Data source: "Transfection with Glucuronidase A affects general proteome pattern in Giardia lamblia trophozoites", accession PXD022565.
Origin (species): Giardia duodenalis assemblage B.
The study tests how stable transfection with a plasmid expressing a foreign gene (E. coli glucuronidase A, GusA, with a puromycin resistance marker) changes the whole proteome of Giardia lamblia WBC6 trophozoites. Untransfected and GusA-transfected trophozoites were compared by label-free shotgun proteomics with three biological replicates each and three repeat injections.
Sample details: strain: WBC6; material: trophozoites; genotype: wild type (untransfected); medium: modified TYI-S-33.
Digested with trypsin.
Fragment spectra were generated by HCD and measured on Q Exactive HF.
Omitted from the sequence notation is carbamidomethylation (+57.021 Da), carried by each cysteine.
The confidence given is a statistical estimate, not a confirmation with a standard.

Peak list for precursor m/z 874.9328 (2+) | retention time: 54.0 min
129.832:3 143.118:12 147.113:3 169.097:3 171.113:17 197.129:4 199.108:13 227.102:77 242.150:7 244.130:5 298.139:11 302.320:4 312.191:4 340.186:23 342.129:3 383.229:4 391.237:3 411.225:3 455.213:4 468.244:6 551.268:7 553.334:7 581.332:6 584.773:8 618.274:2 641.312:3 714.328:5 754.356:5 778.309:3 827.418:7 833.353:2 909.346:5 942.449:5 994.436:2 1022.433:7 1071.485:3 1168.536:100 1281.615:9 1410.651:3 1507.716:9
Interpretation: GLAPEIPEDLYCMIK
P(correct): 99%
Other candidates: none
Molecular formula: C78H125N17O24S2
Calculated monoisotopic mass: 1747.8525 Da
Precursor error: -0.8 ppm
Intensity explained: 90%
Order taken from the database: G1-L2, M13-I14
Assigned peaks: y9+ = 1168.536; int. PE = 227.102; int. PEI = 340.186; b2+ = 171.113; int. PE-CO = 199.108; a2+ = 143.118; int. APE = 298.139; y12+ = 1507.716; y10+ = 1281.615; y9++ = 584.773; y4+ = 551.268; a6+ = 553.334; b3+ = 242.150; y6+ = 827.418; b6+ = 581.332; b5+ = 468.244; y12++ = 754.356; y5+ = 714.328; y7+ = 942.449; int. IPED = 455.213; int. AP = 169.097; y11+ = 1410.651; y1+ = 147.113; int. PEDLYC = 778.309; y8+ = 1071.485; int. PED = 342.129; int. LAPE = 411.225; y10++ = 641.312; y3+ = 391.237; int. PEDLY = 618.274